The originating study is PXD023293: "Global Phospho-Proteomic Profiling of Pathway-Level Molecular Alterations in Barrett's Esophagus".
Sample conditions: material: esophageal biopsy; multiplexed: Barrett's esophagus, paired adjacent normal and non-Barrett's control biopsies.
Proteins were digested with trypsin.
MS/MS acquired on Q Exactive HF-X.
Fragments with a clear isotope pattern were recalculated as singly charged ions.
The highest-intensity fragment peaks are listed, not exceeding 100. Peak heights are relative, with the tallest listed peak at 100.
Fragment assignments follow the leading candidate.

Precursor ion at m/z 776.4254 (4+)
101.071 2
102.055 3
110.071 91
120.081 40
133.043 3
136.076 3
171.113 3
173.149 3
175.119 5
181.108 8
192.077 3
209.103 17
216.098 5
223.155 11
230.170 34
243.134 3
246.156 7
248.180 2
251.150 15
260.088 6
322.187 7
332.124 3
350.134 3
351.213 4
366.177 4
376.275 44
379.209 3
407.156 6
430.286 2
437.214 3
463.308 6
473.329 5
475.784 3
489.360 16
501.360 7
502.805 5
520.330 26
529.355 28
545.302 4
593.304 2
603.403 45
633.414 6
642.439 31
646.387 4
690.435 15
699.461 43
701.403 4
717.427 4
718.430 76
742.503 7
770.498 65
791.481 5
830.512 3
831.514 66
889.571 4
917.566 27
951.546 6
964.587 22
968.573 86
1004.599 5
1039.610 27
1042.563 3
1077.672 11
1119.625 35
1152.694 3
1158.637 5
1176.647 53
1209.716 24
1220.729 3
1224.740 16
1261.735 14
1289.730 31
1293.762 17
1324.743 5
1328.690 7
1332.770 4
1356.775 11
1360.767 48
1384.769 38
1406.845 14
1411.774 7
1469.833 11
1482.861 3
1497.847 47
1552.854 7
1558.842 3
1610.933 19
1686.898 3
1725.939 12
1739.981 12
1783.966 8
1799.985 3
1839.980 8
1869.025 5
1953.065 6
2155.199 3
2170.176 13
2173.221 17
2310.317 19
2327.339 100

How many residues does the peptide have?
21 residues long.

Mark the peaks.
376.275 y1 | 463.308 y2 | 520.330 y3 | 633.414 y4 | 690.435 y5 | 791.481 y6 | 964.587 b4 | 1077.672 b5 | 1224.740 b6 | 1384.769 b7 | 1497.847 b8 | 1610.933 b9 | 1739.981 b10 | 1869.025 b11 | 1042.563 b13^2+ | 223.155 y2-H2O^2+ | 1356.775 a7 | 101.071 immonium Q | 102.055 immonium E | 120.081 immonium F | 133.043 immonium C(cam) | 136.076 immonium Y | 230.170 tag ion

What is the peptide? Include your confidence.
(tmt)-K(tmt)YVDIFC(cam)LLEESQNNTGLGSK(tmt)
Assignment confidence: 0.99

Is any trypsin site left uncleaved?
It contains 1, located after K1.